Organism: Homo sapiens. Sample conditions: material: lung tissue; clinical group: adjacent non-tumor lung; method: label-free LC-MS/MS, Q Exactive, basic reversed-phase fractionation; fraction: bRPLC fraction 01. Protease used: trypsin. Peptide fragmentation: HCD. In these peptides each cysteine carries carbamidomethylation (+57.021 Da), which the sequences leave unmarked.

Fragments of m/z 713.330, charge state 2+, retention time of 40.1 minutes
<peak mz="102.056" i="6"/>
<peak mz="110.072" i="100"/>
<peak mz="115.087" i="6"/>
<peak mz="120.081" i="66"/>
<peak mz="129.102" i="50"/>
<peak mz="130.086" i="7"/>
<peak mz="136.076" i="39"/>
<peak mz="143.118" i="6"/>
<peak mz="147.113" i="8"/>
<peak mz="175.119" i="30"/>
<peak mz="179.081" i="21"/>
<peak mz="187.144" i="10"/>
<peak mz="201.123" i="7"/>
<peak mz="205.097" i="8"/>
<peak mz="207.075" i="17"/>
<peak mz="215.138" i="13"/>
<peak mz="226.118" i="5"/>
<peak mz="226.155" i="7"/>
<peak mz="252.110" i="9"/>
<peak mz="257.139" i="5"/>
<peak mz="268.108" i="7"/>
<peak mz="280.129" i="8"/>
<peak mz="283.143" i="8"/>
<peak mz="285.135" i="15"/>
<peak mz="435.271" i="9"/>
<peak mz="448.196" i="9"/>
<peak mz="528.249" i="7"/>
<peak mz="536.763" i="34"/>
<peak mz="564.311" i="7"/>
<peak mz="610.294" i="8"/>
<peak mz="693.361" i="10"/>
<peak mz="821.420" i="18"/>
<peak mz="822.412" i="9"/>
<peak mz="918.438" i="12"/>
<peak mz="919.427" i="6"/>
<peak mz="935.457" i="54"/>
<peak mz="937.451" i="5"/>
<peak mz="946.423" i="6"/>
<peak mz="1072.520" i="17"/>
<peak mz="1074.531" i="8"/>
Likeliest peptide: [Carbamyl]-YFHNQEEFLR
Posterior probability: 0.99
Backbone bonds with an ion: 8 of 9
Observed mass: 1424.645 Da
What each peak is: 175.119: y1; 435.271: y3; 564.311: y4; 693.361: y5; 821.420: y6; 935.457: y7; 1072.520: y8; 536.763: y8++; 610.294: y9++; 207.075: b1; 918.438: y7-NH3; 528.249: y8-NH3++; 179.081: a1; 252.110: internal HN; 257.139: internal FH-CO; 285.135: internal FH; 102.056: immonium E; 110.072: immonium H; 120.081: immonium F; 136.076: immonium Y